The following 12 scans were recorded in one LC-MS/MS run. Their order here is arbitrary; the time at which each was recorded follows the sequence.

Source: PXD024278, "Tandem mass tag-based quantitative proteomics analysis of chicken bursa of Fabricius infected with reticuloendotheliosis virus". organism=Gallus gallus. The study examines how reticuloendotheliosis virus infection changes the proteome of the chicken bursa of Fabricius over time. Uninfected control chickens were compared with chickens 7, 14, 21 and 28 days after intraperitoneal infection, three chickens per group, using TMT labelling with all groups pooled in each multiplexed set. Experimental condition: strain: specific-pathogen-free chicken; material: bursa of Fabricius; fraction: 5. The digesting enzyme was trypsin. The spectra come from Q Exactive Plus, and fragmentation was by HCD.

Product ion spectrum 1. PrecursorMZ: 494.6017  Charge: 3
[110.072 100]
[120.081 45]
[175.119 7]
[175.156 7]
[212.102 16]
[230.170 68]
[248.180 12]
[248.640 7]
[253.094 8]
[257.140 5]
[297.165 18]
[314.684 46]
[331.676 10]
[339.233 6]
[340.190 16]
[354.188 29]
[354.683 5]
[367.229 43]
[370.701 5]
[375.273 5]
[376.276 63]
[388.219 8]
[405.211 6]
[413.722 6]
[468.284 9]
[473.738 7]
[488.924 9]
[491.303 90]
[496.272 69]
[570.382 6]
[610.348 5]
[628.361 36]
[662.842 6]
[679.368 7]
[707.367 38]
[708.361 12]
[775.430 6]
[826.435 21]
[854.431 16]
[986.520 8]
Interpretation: [TMT6plex]-HEPNFHDK[TMT6plex]
How sure: 99%
Also possible: none
What each peak is: 110.072 -> imm H; 491.303 -> y2; 496.272 -> b2; 230.170 -> whole tag; 376.276 -> y1; 314.684 -> y3++; 120.081 -> imm F; 367.229 -> b1; 707.367 -> b4; 628.361 -> y3; 354.188 -> b4++; 826.435 -> a5; 297.165 -> b3++; 212.102 -> PN internal; 854.431 -> b5; 488.924 -> prec-NH3+++; 253.094 -> HD internal; 986.520 -> y6; 388.219 -> y4++; 679.368 -> a4; 248.640 -> b2++; 339.233 -> a1; 775.430 -> y4; 610.348 -> y3-H2O
Retention time: 9.7 min

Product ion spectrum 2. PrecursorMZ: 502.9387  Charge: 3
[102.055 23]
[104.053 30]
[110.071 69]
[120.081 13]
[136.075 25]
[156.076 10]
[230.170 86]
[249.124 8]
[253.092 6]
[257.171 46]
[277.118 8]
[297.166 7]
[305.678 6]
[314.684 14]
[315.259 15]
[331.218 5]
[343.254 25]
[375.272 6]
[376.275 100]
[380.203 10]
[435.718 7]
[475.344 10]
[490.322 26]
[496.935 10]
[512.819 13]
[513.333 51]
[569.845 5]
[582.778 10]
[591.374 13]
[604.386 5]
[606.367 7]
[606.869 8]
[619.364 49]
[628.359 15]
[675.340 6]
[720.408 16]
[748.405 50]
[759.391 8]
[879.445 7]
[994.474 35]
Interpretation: [TMT6plex]-IFEEMDHK[TMT6plex]
How sure: 99%
Also possible: none
What each peak is: 376.275 -> y1; 230.170 -> whole tag; 110.071 -> imm H; 513.333 -> y2; 748.405 -> b4; 619.364 -> b3; 257.171 -> y2++; 994.474 -> b6; 104.053 -> imm M; 490.322 -> b2; 343.254 -> b1; 102.055 -> imm E; 720.408 -> a4; 315.259 -> a1; 628.359 -> y3; 314.684 -> y3++; 591.374 -> a3; 120.081 -> imm F; 380.203 -> y4++; 582.778 -> y7++; 496.935 -> prec-H2O+++; 277.118 -> FE internal; 249.124 -> FE-CO internal; 879.445 -> b5; 435.718 -> y5-H2O++; 305.678 -> y3-H2O++; 253.092 -> DH internal
Retention time: 21.5 min

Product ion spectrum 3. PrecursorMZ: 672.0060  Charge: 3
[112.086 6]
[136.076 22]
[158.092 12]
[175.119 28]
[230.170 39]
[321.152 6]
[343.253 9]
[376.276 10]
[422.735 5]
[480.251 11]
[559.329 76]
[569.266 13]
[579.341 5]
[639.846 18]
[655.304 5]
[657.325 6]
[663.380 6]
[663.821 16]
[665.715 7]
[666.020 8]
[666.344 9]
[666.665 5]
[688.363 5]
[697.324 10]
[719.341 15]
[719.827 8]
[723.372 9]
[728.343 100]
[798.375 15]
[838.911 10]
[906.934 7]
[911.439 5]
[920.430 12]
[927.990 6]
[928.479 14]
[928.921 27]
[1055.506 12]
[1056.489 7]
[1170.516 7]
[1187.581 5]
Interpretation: [TMT6plex]-LTDERDGSLTQSSGYR
How sure: 99%
Also possible: none
What each peak is: 728.343 -> y13++; 559.329 -> b3; 230.170 -> whole tag; 175.119 -> y1; 136.076 -> imm Y; 663.821 -> y12++; 719.341 -> y13-H2O++; 798.375 -> y7; 569.266 -> y5; 1055.506 -> y10; 158.092 -> y1-NH3; 480.251 -> b6++; 697.324 -> y6; 838.911 -> b14++; 343.253 -> b1; 723.372 -> b11++; 719.827 -> y13-NH3++; 321.152 -> y2-NH3; 112.086 -> imm R-NH3; 688.363 -> b4; 911.439 -> b15-H2O++; 422.735 -> b5++; 655.304 -> y12-NH3++
Retention time: 14.0 min

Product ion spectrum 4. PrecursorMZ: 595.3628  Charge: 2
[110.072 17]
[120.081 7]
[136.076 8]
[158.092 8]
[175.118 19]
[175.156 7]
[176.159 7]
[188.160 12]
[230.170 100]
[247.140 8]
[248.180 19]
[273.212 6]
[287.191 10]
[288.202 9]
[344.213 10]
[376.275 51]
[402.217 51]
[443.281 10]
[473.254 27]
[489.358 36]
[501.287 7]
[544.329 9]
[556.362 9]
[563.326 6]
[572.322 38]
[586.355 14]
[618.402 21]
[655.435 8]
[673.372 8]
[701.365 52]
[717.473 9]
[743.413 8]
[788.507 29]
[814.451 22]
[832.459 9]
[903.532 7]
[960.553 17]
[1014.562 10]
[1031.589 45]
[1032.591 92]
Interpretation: [TMT6plex]-GDAVELK[TMT6plex]
How sure: 99%
Also possible: none
What each peak is: 230.170 -> whole tag; 701.365 -> b5; 402.217 -> b2; 376.275 -> y1; 572.322 -> b4; 489.358 -> y2; 788.507 -> y5; 473.254 -> b3; 814.451 -> b6; 618.402 -> y3; 586.355 -> prec-H2O++; 287.191 -> b1; 544.329 -> a4; 717.473 -> y4; 673.372 -> a5; 903.532 -> y6
Retention time: 17.3 min

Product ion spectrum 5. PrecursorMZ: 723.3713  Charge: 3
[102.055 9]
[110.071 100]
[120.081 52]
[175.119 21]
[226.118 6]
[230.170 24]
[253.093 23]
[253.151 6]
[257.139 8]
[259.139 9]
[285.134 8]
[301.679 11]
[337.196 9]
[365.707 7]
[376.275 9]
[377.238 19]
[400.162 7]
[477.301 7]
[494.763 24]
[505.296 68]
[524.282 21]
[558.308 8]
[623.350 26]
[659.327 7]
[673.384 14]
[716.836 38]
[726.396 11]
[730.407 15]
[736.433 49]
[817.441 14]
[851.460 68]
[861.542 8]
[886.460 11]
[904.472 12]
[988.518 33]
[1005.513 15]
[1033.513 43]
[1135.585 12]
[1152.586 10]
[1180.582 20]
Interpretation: [TMT6plex]-FQPAGSSEFHDLVTFTR
How sure: 99%
Also possible: none
What each peak is: 110.071 -> imm H; 851.460 -> y7; 505.296 -> b2; 120.081 -> imm F; 736.433 -> y6; 1033.513 -> b8; 716.836 -> b11++; 988.518 -> y8; 623.350 -> y5; 494.763 -> y8++; 230.170 -> whole tag; 253.093 -> HD internal; 175.119 -> y1; 524.282 -> y4; 1180.582 -> b9; 377.238 -> b1; 1005.513 -> a8; 730.407 -> b5; 673.384 -> b4; 817.441 -> b6; 1135.585 -> y9; 904.472 -> b7; 886.460 -> b7-H2O; 1152.586 -> a9; 102.055 -> imm E; 259.139 -> y2-NH3; 285.134 -> FH internal; 257.139 -> FH-CO internal; 477.301 -> a2; 659.327 -> b10++; 400.162 -> FHD internal; 226.118 -> QP internal
Retention time: 27.4 min

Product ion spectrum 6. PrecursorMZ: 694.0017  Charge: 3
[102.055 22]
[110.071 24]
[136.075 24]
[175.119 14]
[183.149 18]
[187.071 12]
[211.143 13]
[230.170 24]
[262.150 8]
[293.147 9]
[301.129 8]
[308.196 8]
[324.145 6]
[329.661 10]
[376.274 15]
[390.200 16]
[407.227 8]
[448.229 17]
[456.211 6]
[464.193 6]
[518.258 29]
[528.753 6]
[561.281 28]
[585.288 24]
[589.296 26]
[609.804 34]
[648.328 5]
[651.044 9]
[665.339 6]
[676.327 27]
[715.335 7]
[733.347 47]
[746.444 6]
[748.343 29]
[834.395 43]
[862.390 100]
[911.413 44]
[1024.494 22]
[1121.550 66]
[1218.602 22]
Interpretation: [TMT6plex]-C[Carbamidomethyl]QASGEPPLYYHWSR
How sure: 99%
Also possible: none
What each peak is: 862.390 -> b6; 1121.550 -> y8; 733.347 -> b5; 911.413 -> y6; 834.395 -> a6; 609.804 -> y9++; 518.258 -> b2; 561.281 -> y8++; 676.327 -> b4; 589.296 -> b3; 110.071 -> imm H; 136.075 -> imm Y; 230.170 -> whole tag; 585.288 -> y4; 1024.494 -> y7; 1218.602 -> y9; 102.055 -> imm E; 183.149 -> PL-CO internal; 448.229 -> y3; 390.200 -> b1; 175.119 -> y1; 211.143 -> PL internal; 187.071 -> GE internal; 293.147 -> y4++; 308.196 -> PPL internal; 262.150 -> y2; 301.129 -> YH internal; 715.335 -> b5-H2O; 456.211 -> y6++; 464.193 -> YYH internal; 324.145 -> HW internal; 648.328 -> a4
Retention time: 19.8 min

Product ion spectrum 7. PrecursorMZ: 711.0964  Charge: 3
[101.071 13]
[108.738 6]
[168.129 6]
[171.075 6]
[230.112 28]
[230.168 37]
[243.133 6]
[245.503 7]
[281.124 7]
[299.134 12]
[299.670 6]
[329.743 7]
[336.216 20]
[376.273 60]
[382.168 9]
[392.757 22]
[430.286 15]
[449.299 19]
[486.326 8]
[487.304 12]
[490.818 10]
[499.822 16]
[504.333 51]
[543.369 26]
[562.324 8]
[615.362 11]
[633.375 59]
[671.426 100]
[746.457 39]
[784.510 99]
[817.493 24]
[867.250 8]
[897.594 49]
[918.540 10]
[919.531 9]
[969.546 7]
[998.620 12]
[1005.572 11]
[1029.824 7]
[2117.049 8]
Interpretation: [TMT6plex]-SLLQLITQSTALEQK[TMT6plex]
How sure: 99%
Also possible: none
What each peak is: 671.426 -> b4; 784.510 -> b5; 376.273 -> y1; 633.375 -> y3; 504.333 -> y2; 897.594 -> b6; 746.457 -> y4; 230.168 -> whole tag; 230.112 -> TQ internal; 543.369 -> b3; 817.493 -> y5; 430.286 -> b2; 101.071 -> imm Q; 487.304 -> y2-NH3; 615.362 -> y3-H2O; 1005.572 -> y7; 918.540 -> y6; 243.133 -> LE internal
Retention time: 36.0 min

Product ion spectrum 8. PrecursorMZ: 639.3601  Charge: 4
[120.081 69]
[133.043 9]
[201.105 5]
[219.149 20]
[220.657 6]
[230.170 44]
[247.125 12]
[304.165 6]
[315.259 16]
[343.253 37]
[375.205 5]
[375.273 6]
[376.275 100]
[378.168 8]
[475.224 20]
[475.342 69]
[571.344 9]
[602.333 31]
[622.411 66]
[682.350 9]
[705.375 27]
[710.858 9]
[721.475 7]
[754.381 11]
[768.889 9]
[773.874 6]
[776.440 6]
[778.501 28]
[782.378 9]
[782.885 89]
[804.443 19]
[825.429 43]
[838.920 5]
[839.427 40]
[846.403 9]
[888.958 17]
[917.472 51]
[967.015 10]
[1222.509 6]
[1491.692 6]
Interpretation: [TMT6plex]-LPMC[Carbamidomethyl]DK[TMT6plex]C[Carbamidomethyl]GSGIVGVFVK[TMT6plex]
How sure: 99%
Also possible: none
What each peak is: 376.275 -> y1; 782.885 -> b10++; 120.081 -> imm F; 475.342 -> y2; 622.411 -> y3; 917.472 -> b13++; 230.170 -> whole tag; 839.427 -> b11++; 343.253 -> b1; 602.333 -> b6++; 778.501 -> y5; 888.958 -> b12++; 315.259 -> a1; 754.381 -> b9++; 571.344 -> b3; 133.043 -> imm C(cam); 682.350 -> b7++; 710.858 -> b8++; 846.403 -> b5; 721.475 -> y4; 304.165 -> GVF internal; 773.874 -> b10-H2O++
Retention time: 30.0 min

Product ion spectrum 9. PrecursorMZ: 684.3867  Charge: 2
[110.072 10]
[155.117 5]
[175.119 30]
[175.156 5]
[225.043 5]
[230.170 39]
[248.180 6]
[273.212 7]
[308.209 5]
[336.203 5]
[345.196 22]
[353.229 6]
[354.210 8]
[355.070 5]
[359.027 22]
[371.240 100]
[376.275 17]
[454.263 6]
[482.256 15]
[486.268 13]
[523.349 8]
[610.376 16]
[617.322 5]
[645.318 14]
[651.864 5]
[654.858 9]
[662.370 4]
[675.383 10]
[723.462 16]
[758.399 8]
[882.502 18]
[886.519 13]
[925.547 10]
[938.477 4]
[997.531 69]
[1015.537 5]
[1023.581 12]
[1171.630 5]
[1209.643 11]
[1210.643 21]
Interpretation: [TMT6plex]-DHYLSFK[TMT6plex]
How sure: 99%
Also possible: none
What each peak is: 230.170 -> whole tag; 345.196 -> b1; 376.275 -> y1; 610.376 -> y3; 723.462 -> y4; 482.256 -> b2; 645.318 -> b3; 886.519 -> y5; 1023.581 -> y6; 675.383 -> prec-H2O++; 110.072 -> imm H; 523.349 -> y2; 758.399 -> b4; 454.263 -> a2; 353.229 -> y4-H2O++; 617.322 -> a3
Retention time: 19.0 min

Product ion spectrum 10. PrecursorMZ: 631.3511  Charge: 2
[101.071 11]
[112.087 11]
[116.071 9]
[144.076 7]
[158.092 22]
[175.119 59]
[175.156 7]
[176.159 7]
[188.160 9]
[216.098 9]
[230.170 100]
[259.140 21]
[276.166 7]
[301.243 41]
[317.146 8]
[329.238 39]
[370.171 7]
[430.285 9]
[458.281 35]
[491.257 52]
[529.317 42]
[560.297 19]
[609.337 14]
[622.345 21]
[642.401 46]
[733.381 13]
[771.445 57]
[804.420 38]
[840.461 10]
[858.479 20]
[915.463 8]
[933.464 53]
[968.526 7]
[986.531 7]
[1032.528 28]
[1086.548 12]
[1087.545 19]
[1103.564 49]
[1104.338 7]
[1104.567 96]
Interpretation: [TMT6plex]-VEALESQTR
How sure: 99%
Also possible: none
What each peak is: 230.170 -> whole tag; 175.119 -> y1; 771.445 -> b5; 933.464 -> y8; 491.257 -> y4; 642.401 -> b4; 529.317 -> b3; 301.243 -> a1; 329.238 -> b1; 804.420 -> y7; 458.281 -> b2; 158.092 -> y1-NH3; 259.140 -> y2-NH3; 622.345 -> prec-H2O++; 858.479 -> b6; 733.381 -> y6; 101.071 -> imm Q; 112.087 -> imm R-NH3; 840.461 -> b6-H2O; 430.285 -> a2; 216.098 -> SQ internal; 317.146 -> SQT internal; 276.166 -> y2; 968.526 -> b7-H2O; 986.531 -> b7
Retention time: 15.3 min

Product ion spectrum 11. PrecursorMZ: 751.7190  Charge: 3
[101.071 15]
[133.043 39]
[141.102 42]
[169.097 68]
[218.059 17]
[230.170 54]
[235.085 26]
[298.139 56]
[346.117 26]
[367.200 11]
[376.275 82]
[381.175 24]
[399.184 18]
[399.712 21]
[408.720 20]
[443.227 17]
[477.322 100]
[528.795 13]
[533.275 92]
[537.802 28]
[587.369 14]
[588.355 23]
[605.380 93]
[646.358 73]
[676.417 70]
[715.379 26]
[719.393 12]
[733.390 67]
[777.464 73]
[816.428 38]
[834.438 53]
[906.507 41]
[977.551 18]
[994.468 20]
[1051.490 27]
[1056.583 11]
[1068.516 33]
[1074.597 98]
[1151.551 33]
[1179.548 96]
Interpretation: [TMT6plex]-STDLSTC[Carbamidomethyl]GQPAETAQTK[TMT6plex]
How sure: 99%
Also possible: none
What each peak is: 477.322 -> y2; 1074.597 -> y8; 1179.548 -> b9; 605.380 -> y3; 533.275 -> b3; 376.275 -> y1; 777.464 -> y5; 646.358 -> b4; 676.417 -> y4; 169.097 -> PA internal; 733.390 -> b5; 298.139 -> PAE internal; 230.170 -> whole tag; 834.438 -> b6; 141.102 -> PA-CO internal; 906.507 -> y6; 133.043 -> imm C(cam); 816.428 -> b6-H2O; 1151.551 -> a9; 537.802 -> y8++; 1051.490 -> b8; 346.117 -> C[Carbamidomethyl]GQ internal; 715.379 -> b5-H2O; 588.355 -> y3-NH3; 994.468 -> b7; 977.551 -> y7; 399.184 -> PAET internal; 218.059 -> C[Carbamidomethyl]G internal; 101.071 -> imm Q; 587.369 -> y3-H2O; 528.795 -> y8-H2O++; 1056.583 -> y8-H2O
Retention time: 14.8 min

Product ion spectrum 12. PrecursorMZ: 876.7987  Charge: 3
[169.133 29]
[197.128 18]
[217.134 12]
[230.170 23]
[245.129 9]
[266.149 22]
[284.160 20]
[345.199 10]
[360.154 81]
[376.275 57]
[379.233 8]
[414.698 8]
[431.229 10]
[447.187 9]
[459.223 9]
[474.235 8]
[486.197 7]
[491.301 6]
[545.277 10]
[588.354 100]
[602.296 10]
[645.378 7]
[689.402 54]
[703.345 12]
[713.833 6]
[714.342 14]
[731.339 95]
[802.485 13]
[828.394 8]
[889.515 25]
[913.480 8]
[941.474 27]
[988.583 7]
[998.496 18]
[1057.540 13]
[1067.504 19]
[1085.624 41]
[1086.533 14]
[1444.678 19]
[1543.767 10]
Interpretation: [TMT6plex]-DEAGEPLGSPFDVPVSITPDK[TMT6plex]
How sure: 99%
Also possible: none
What each peak is: 588.354 -> y3; 731.339 -> b5; 360.154 -> PFD internal; 376.275 -> y1; 689.402 -> y4; 169.133 -> VP-CO internal; 941.474 -> b7; 889.515 -> y6; 230.170 -> whole tag; 266.149 -> PVS-H2O internal; 284.160 -> PVS internal; 1444.678 -> b12; 197.128 -> VP internal; 998.496 -> b8; 802.485 -> y5; 703.345 -> a5; 217.134 -> PF-CO internal; 545.277 -> b3; 345.199 -> b1; 602.296 -> b4; 245.129 -> PF internal; 447.187 -> SPFD internal; 459.223 -> PFDV internal; 474.235 -> b2; 913.480 -> a7; 828.394 -> b6; 988.583 -> y7; 491.301 -> y2
Retention time: 31.6 min